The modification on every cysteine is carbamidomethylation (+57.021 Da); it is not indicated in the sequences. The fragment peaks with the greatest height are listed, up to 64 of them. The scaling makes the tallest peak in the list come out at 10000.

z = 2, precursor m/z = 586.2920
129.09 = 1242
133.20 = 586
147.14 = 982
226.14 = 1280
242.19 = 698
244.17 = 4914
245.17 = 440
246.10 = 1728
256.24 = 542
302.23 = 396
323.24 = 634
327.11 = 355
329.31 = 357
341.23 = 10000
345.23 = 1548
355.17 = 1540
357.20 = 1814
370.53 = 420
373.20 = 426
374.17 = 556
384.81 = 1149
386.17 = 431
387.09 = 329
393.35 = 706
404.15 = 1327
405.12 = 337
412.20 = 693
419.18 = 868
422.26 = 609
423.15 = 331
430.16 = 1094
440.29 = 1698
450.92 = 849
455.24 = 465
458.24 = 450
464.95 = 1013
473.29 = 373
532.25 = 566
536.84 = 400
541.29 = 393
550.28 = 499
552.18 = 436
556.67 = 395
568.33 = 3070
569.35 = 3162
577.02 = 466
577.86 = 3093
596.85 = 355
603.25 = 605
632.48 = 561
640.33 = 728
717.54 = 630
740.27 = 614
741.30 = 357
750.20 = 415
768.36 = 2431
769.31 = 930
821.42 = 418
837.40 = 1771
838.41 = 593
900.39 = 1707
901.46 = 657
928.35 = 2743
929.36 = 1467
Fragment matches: 129.09 [a1+ or y1-H2O+]; 147.14 [y1+]; 226.14 [y2-H2O+]; 244.17 [y2+]; 302.23 [y5++]; 323.24 [a3+]; 384.81 [b7++]; 386.17 [y3-H2O+]; 404.15 [y3+]; 422.26 [b4+]; 464.95 [b8++]; 532.25 [y4+]; 541.29 [a5+]; 552.18 [b5-NH3+]; 569.35 [b5+]; 603.25 [y5+]; 640.33 [b6+]; 768.36 [b7+]; 769.31 [b7+ isotope]; 821.42 [y7+]; 900.39 [a8+]; 928.35 [b8+]; 929.36 [b8+ isotope]
Call: RGHAFAQCPK, probability 99%
Molecular formula: C50H78N18O13S | Theoretical neutral mass: 1170.5716 Da | Intensity explained: 41% | Cleavages seen: 7 of 9 | Source protein: Zinc finger CCHC domain-containing protein 3 (Zcchc3, Q8BPK2) | Measured neutral mass: 1170.569 Da | Order taken from the database: R1-H3

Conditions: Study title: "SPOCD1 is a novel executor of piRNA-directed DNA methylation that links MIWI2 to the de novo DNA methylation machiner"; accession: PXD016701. Sample organism: Mus musculus. E16.5 foetal testes (50 per replicate) lysed hypotonically, benzonase-treated, anti-HA magnetic bead IP, Rapigest elution, trypsin digestion, STAGE-tip desalting; nanoLC (50 cm EasySpray) on Orbitrap Fusion Lumos, label-free DDA. Recorded for this sample: material: foetal testis; time: embryonic day 16.5; genotype: wild type; treatment: benzonase; extract: anti-HA immunoprecipitation. Protease: trypsin. For these measurements the instrument was Orbitrap Fusion Lumos and fragmentation was done by HCD. Fragments were measured at unit resolution, so match them within 0.5 m/z.